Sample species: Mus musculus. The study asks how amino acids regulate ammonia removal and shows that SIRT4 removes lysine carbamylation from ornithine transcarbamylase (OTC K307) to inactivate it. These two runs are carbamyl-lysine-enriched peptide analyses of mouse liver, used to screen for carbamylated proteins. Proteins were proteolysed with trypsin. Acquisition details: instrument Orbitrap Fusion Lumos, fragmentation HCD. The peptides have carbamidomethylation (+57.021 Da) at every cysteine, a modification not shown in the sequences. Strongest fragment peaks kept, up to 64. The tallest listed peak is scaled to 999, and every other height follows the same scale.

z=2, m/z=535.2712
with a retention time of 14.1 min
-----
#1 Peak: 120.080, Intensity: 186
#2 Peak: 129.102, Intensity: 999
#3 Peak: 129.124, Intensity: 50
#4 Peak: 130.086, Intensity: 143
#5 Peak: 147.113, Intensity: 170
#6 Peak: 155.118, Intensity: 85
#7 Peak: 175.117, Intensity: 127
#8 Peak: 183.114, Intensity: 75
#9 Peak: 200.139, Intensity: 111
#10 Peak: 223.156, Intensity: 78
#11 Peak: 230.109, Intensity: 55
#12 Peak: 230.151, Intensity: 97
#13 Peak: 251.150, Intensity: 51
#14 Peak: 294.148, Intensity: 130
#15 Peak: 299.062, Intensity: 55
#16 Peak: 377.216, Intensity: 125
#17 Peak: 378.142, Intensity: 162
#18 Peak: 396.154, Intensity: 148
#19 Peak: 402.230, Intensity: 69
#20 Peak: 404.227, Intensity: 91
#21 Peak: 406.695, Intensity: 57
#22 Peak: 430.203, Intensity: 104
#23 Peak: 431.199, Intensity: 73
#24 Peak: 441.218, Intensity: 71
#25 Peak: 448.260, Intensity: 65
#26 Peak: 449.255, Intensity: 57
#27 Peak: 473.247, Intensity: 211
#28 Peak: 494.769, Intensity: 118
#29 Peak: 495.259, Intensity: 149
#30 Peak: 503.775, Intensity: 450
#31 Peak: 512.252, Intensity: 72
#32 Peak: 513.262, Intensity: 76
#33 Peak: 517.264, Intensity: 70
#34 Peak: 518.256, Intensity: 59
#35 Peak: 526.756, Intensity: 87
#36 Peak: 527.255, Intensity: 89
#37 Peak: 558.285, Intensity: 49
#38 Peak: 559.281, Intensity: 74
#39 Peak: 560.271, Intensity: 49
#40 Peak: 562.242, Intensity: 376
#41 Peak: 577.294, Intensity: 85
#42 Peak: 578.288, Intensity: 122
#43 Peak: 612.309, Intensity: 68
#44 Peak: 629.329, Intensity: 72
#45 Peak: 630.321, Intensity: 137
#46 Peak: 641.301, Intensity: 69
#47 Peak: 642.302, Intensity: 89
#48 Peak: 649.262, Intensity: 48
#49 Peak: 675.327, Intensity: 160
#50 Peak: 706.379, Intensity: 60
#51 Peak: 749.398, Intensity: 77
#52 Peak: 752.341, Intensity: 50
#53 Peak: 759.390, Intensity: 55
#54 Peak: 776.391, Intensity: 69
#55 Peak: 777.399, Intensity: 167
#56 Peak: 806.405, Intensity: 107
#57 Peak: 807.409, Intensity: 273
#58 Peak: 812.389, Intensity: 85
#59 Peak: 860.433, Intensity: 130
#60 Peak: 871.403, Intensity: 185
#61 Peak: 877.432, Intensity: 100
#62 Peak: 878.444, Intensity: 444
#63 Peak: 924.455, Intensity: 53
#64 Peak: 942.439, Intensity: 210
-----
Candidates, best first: {"KATQEAFM[Oxidation]K": 0.99}
Calculated monoisotopic mass: 1068.5274 Da
Precursor error: +0.4 ppm
Cleavages seen: 6 of 8
Ions assigned: y1-H2O 129.102 | imm. F 120.080 | y1 147.113 | y1-NH3 130.086 | y2 294.148 | y3-CH4SO 377.216 | b2 200.139 | y7-CH4SO 806.405 | y2-CH4SO 230.151 | precursor-NH3^2+ iso1 527.255 | precursor-NH3^2+ 526.756 | y5-CH4SO 577.294 | b2-NH3 183.114 | y4 512.252 | b6 629.329 | y3 441.218 | b7 776.391 | y5 641.301 | b5 558.285